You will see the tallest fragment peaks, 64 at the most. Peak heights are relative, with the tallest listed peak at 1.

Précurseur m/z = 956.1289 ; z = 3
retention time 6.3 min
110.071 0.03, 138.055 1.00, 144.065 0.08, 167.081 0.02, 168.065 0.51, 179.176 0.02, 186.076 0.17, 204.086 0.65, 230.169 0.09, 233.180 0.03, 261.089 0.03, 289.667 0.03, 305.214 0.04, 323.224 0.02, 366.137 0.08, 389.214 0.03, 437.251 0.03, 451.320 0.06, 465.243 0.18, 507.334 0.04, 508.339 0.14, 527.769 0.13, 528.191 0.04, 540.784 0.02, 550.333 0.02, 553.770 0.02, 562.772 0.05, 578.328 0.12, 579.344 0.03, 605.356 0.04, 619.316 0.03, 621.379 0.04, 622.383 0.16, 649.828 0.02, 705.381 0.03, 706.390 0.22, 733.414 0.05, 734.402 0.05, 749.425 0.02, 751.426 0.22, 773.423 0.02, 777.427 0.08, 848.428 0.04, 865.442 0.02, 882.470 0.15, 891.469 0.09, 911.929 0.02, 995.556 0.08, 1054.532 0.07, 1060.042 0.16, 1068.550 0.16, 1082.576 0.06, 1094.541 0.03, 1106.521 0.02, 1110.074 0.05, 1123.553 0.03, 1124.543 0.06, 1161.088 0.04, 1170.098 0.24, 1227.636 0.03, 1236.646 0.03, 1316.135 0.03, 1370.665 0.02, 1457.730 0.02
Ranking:
1) [+304.2071]-C[+57.0215]IQAN[+730.2644]YSLMENGK[+304.2071] (strong)
PTMs: a TMTpro tag on the N-terminus, carbamidomethylation on C1, an N-glycan of composition HexNAc2Hex2 on N5 and a TMTpro tag on K13 | Chemical formula: C107[13C]14H198N22[15N]4O48S2 | Calculated monoisotopic mass: 2865.3644 Da | Mass error: +0.2 ppm | Explained intensity: 82% | Bonds covered: 12 of 12 | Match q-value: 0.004 | From protein: Apolipoprotein D (APOD, P05090) | Protein's organism: Homo sapiens
Interpreted peaks: 138.06 [HexNAc fragment], 144.07 [HexNAc fragment], 168.07 [HexNAc-2H2O], 186.08 [HexNAc-H2O], 204.09 [HexNAc], 261.09 [int. ME], 305.21 [intact tag], 366.14 [HexHexNAc], 437.25 [a1], 451.32 [y1], 465.24 [b1], 508.34 [y2], 528.19 [Hex2HexNAc], 550.33 [a2], 578.33 [b2], 605.36 [y3-NH3], 622.38 [y3], 706.39 [b3], 733.41 [y4-H2O], 734.40 [y4-NH3], 749.43 [a4], 751.43 [y4], 777.43 [b4], 865.44 [y5-NH3], 882.47 [y5], 891.47 [b5], 995.56 [y6], 1054.53 [b6], 1068.55 [Y0(2+)], 1082.58 [y7], 1123.55 [b7-H2O], 1124.54 [b7-NH3], 1170.10 [Y1(2+)], 1227.64 [y8-H2O], 1236.65 [b8-H2O]

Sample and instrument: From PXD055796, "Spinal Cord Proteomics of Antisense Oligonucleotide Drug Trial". The sample was prepared from Homo sapiens. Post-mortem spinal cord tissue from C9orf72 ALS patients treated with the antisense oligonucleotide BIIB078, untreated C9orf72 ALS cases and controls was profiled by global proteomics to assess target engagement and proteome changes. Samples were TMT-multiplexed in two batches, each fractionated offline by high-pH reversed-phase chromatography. The sample: run type: fraction series; material: spinal cord tissue; extract: high-pH reversed-phase peptide fraction; fraction: 87. The proteins had been digested by trypsin. Note that the data were acquired on Orbitrap Astral with HCD fragmentation.